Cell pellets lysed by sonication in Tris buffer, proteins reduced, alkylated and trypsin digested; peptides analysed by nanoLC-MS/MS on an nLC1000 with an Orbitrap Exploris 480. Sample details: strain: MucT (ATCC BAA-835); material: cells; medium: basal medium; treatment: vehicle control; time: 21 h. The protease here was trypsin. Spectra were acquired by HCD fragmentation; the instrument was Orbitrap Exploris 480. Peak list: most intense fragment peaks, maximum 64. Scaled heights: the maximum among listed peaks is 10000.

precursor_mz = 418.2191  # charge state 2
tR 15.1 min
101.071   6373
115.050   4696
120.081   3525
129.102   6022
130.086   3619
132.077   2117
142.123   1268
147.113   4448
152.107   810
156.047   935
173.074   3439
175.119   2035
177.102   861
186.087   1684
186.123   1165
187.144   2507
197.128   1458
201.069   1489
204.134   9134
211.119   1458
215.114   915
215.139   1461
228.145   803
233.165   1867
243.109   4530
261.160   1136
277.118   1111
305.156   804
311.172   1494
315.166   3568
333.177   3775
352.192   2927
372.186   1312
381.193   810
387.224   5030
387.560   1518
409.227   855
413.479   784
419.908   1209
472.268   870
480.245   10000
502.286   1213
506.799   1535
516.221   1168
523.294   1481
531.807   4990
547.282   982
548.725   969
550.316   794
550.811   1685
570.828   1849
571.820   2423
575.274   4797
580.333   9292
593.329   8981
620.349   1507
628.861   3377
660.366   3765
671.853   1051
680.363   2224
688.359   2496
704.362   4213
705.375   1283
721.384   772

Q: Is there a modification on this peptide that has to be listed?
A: No reportable modification.

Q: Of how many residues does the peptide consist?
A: The peptide has 8 residues.

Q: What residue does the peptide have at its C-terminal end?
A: K, lysine.

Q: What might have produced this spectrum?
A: GGQLFEGK
Confidence: 99%

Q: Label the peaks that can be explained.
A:
m/z 101.07: immonium Q
m/z 115.05: b2+
m/z 120.08: immonium F
m/z 129.10: y1-H2O+
m/z 130.09: y1-NH3+
m/z 147.11: y1+
m/z 186.12: y2-H2O+
m/z 204.13: y2+
m/z 215.11: a3+
m/z 243.11: b3+
m/z 315.17: y3-H2O+
m/z 333.18: y3+
m/z 352.19: y6-H2O++
m/z 381.19: y7-NH3++
m/z 480.25: y4+
m/z 593.33: y5+
m/z 704.36: y6-NH3+
m/z 721.38: y6+